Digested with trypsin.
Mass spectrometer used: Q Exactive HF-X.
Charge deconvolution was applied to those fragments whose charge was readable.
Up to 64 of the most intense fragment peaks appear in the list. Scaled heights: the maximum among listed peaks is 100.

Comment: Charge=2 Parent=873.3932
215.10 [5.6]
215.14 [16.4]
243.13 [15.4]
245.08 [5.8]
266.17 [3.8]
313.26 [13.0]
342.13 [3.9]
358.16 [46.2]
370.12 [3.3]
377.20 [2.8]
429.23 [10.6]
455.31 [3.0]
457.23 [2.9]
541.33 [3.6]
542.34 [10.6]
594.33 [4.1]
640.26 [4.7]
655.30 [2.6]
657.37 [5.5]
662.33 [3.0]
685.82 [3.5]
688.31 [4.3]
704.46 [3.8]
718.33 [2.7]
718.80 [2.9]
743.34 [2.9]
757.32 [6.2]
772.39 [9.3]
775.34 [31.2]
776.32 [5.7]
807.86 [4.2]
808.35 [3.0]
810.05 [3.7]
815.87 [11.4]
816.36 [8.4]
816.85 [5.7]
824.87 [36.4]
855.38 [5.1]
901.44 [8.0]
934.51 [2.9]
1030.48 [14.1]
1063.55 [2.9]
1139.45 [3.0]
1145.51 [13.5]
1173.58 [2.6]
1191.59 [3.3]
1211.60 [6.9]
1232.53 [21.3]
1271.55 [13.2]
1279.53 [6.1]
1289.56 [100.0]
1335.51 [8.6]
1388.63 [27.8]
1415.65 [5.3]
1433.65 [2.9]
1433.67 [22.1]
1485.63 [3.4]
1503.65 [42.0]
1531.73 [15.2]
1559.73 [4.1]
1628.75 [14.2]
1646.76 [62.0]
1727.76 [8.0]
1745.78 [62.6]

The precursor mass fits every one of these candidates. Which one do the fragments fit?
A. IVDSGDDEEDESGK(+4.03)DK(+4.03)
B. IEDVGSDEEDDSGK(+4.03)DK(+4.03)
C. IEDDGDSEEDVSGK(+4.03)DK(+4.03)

(B)

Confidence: 99%
Fragment ions: internal DV = 215.10; a2 = 215.14; b2 = 243.13; internal ED = 245.08; y2 = 266.17; b3 = 358.16; a4 = 429.23; y4 = 455.31; b4 = 457.23; y5 = 542.34; y6 = 657.37; y13-H2O++ = 685.82; y7 = 772.39; y15-NH3++ = 808.35; y15++ = 816.85; y8 = 901.44; y9 = 1030.48; y10 = 1145.51; y11 = 1232.53; y12-H2O = 1271.55; y12 = 1289.56; y13 = 1388.63; y14-H2O = 1485.63; y14 = 1503.65; precursor = 1745.78